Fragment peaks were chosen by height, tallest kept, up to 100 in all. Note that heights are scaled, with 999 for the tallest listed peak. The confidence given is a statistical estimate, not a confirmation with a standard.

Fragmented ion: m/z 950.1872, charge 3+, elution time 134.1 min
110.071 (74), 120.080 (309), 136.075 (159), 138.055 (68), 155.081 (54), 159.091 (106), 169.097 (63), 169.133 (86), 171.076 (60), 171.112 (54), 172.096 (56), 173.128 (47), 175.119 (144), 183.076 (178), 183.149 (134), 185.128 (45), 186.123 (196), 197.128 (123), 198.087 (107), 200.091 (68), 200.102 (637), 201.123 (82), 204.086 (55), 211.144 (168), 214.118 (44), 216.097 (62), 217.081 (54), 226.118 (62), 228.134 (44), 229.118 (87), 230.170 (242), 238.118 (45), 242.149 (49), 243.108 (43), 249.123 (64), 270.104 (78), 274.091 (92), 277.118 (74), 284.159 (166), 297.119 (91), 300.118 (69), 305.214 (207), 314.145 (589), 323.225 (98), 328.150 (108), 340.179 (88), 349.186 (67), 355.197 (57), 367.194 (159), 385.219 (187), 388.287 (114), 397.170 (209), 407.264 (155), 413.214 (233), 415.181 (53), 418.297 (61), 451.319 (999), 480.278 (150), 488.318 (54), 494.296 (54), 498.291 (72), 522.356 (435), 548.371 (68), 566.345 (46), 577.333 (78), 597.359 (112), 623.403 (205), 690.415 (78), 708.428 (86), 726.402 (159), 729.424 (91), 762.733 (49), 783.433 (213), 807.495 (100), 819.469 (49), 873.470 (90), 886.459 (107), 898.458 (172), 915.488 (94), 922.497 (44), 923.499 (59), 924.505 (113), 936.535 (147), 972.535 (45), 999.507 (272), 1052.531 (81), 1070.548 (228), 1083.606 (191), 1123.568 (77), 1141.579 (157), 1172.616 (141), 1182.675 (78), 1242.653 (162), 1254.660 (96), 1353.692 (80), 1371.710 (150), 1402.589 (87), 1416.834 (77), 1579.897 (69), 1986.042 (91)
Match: AQNVPLPVSTLVEFVIAATDC(+57.02)TAK(+304.21)
Assignment confidence: very strong, 99%
Precursor mass error: +0.7 ppm | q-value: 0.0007 | Species: Mus musculus | Precursor neutral mass: 2847.540 Da | Order not fixed by the main ion series: A1-Q2, P5-V8, S9-V15
Peak assignments: y1 = 451.319; y2 = 522.356; y3 = 623.403; y4 = 783.433; y5 = 898.458; y6 = 999.507; y7 = 1070.548; y8 = 1141.579; y9 = 1254.660; b2 = 200.102; b3 = 314.145; b4 = 413.214; b8 = 819.469; y7-18 = 1052.531; y8-18 = 1123.568; b2-17 = 183.076; b3-17 = 297.119; a4 = 385.219; internal PVS = 284.159; internal VPLP = 407.264; internal PLPVS = 494.296; internal PVSTL = 498.291; internal PVSTLV = 597.359; imm F = 120.080; whole tag = 305.214

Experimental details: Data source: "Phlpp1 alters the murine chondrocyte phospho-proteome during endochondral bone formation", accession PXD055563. The specimen is from Mus musculus. The sample: material: chondrocytes; extract: total protein (unenriched); fraction: 09. Proteolytic enzyme: trypsin. Mass spectrometer: Orbitrap Fusion Lumos.